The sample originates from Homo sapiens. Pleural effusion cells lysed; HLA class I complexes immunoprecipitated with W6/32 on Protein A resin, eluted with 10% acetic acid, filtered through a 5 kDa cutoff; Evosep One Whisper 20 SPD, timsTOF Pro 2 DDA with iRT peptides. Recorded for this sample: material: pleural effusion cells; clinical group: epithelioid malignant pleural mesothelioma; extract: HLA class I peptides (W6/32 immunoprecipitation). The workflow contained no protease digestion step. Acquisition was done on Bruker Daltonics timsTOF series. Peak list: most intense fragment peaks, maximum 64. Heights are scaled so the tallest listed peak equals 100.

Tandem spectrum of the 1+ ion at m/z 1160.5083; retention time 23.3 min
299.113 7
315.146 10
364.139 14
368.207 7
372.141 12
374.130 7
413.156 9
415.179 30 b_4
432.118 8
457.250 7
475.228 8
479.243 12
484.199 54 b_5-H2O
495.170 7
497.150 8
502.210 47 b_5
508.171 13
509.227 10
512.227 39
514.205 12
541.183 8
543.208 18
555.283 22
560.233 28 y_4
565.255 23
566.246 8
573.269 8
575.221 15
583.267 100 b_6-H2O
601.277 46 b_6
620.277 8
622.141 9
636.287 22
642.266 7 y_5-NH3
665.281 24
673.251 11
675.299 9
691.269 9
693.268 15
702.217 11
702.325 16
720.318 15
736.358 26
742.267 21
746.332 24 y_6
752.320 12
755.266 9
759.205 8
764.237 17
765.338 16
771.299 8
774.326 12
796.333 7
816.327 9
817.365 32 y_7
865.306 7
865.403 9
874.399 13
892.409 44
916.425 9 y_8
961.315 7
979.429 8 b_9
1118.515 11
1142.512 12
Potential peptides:
#1 DEVASVYQSY (almost certain, 99%)
Formula: C51H73N11O20
Calculated monoisotopic mass: 1159.5033 Da
Error: -2.0 ppm
Intensity explained: 36%